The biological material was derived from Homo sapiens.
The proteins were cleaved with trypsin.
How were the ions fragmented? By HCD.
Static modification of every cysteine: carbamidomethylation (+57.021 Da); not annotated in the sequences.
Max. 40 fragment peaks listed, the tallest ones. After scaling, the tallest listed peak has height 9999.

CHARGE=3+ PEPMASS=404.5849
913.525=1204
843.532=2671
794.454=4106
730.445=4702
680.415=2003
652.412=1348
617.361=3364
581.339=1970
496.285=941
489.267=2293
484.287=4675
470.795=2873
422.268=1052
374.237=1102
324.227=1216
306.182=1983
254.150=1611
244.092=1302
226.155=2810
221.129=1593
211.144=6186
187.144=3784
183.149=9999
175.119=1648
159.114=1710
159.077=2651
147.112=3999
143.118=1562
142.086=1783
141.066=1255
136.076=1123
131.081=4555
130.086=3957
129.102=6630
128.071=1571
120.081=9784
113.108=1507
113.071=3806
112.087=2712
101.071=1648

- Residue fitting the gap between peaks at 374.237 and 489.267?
  Between the peaks lies a gap of 115.030, matching aspartate (D), for which the residue mass is 115.027.

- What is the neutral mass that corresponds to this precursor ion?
  M = (m/z − 1.00728) × 3 = 1210.733 Da.

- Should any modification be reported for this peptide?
  None.

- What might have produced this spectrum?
  GTLPLLKDQVK
Assignment confidence: near certain, 99%
Other candidates: none in contention

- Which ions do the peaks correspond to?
  - y1, 147.112
- y3, 374.237
- y4, 489.267
- y5, 617.361
- y6, 730.445
- y7, 843.532
- y7^2, 422.268
- y8^2, 470.795
- b2, 159.077
- y1-H2O, 129.102
- y1-NH3, 130.086
- b2-H2O, 141.066
- b3-H2O, 254.150
- a2, 131.081
- internal LPL, 324.227
- imm(Q), 101.071